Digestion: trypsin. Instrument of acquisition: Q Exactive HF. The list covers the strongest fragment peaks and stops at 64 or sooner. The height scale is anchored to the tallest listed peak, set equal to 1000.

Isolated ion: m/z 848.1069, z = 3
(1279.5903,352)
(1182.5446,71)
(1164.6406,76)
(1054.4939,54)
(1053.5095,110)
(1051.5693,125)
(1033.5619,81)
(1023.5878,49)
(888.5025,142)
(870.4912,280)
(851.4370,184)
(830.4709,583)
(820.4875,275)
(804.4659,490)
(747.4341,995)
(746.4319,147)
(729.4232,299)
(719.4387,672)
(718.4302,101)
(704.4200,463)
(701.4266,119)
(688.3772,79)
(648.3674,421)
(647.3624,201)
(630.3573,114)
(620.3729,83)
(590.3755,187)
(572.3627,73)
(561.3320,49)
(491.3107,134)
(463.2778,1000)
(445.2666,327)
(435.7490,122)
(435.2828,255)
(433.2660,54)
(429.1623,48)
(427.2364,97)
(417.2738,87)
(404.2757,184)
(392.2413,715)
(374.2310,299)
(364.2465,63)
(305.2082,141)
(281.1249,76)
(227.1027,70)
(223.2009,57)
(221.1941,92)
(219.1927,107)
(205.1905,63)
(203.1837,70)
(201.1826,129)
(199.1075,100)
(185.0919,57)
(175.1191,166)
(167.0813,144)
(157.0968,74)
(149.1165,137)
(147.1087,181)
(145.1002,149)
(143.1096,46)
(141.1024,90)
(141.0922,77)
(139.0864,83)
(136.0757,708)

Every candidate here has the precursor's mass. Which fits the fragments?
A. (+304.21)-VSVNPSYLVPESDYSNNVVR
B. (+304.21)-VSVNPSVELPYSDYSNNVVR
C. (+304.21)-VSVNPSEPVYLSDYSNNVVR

(+304.21)-VSVNPSYLVPESDYSNNVVR, listed as A.

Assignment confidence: 99%
Fragment assignments: 175.12 -> y1, 688.38 -> y6, 851.44 -> y7, 1053.51 -> y9, 1182.54 -> y10, 1279.59 -> y11, 404.28 -> b1, 491.31 -> b2, 590.38 -> b3, 704.42 -> b4, 888.50 -> b6, 1051.57 -> b7, 1164.64 -> b8, 572.36 -> b3-H2O, 870.49 -> b6-H2O, 1033.56 -> b7-H2O, 429.16 -> int PESD, 136.08 -> immonium Y